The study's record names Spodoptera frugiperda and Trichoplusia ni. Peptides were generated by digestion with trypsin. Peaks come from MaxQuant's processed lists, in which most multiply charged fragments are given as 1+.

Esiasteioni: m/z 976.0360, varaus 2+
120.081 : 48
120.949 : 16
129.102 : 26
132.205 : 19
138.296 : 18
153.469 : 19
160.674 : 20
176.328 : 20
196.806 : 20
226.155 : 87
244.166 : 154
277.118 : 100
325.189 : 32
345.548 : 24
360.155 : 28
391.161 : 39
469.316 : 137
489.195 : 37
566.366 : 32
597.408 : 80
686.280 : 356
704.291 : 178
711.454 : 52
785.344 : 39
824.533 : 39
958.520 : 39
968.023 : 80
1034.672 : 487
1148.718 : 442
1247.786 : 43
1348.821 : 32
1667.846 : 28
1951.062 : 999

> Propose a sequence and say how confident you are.
#1 (pyro)-QTFENTVNPILNKPKPK: 99%

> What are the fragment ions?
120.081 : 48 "immonium F"
120.949 : 16 "?"
129.102 : 26 "y1-H2O"
132.205 : 19 "?"
138.296 : 18 "?"
153.469 : 19 "?"
160.674 : 20 "?"
176.328 : 20 "?"
196.806 : 20 "?"
226.155 : 87 "y2-H2O"
244.166 : 154 "y2"
277.118 : 100 "internal FE"
325.189 : 32 "internal NPI"
345.548 : 24 "?"
360.155 : 28 "b3"
391.161 : 39 "internal FEN"
469.316 : 137 "y4"
489.195 : 37 "b4"
566.366 : 32 "internal PILNK"
597.408 : 80 "y5"
686.280 : 356 "b6-H2O"
704.291 : 178 "b6"
711.454 : 52 "y6"
785.344 : 39 "b7-H2O"
824.533 : 39 "y7"
958.520 : 39 "?"
968.023 : 80 "?"
1034.672 : 487 "y9"
1148.718 : 442 "y10"
1247.786 : 43 "y11"
1348.821 : 32 "y12"
1667.846 : 28 "?"
1951.062 : 999 "p"